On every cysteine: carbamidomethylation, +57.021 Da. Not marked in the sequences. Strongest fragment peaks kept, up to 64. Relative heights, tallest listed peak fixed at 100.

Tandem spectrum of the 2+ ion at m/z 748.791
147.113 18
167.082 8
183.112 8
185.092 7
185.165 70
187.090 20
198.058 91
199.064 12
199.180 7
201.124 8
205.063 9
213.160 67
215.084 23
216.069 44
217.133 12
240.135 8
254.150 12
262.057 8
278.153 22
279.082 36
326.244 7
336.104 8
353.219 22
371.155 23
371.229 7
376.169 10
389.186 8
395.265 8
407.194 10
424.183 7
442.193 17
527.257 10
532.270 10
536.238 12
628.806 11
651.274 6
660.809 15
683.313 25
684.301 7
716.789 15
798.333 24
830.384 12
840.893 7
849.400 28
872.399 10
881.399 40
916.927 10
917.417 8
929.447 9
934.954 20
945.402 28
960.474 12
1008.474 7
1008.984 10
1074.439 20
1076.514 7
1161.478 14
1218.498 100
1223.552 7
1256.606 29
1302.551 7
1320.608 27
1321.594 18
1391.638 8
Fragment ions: 147.11: y1 | 215.08: b2-CH4SO | 278.15: y2 | 279.08: b2 | 336.10: b3 | 389.19: y3-H2O | 407.19: y3 | 536.24: y4 | 716.79: prec-CH4SO++ | 798.33: y6 | 945.40: y7 | 1074.44: y8 | 1161.48: y9 | 1218.50: y10
Leading candidate: MM[Oxidation]GSEFDFEEMK
Confidence in the match: leaning, 70%
Alternatives: M[Oxidation]MGSEFDFEEMK, doubtful, 25%
The fragments leave the site open.
Precursor neutral mass: 1495.567 Da

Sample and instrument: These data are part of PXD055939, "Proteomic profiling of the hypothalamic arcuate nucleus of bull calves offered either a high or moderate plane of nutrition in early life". Organism of origin: Bos taurus. Sample details: material: hypothalamic arcuate nucleus. Digestion of the proteins employed trypsin. The instrument in this experiment was Q Exactive HF; ions were fragmented by HCD.